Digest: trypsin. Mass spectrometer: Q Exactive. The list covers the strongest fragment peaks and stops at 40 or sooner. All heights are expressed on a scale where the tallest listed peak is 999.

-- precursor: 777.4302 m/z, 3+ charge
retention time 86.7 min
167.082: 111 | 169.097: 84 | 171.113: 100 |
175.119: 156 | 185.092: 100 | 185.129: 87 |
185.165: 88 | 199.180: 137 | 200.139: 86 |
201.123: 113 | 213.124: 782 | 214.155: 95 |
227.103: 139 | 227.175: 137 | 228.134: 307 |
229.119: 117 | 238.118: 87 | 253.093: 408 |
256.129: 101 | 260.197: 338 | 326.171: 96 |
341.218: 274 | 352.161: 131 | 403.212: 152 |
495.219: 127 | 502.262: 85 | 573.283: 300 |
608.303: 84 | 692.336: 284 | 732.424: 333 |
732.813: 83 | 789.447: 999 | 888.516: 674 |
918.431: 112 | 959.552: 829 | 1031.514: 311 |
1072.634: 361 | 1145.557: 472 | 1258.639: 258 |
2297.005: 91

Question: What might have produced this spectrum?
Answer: PSAIAHDPELNLLAVGTSNGLLK
Confidence: very high

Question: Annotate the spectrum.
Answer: 167.082: b2-H2O, 171.113: internal AV, 185.092: b2, 185.129: internal AI, 199.180: internal LL-CO, 227.103: internal PE, 227.175: internal LL, 228.134: a3, 238.118: b3-H2O, 253.093: internal HD, 256.129: b3, 260.197: y2, 341.218: internal LNL, 573.283: b11(2+), 692.336: b7, 732.424: y7, 789.447: y8, 888.516: y9, 918.431: b9, 959.552: y10, 1031.514: b10, 1072.634: y11, 1145.557: b11, 1258.639: b12

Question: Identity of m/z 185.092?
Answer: That peak, m/z 185.092, is b2: the first 2 residues (PS), charge 1+.

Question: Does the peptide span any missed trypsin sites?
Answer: No missed cleavages.

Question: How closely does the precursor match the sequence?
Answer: Calculated m/z: 777.4287; error: +2.0 ppm.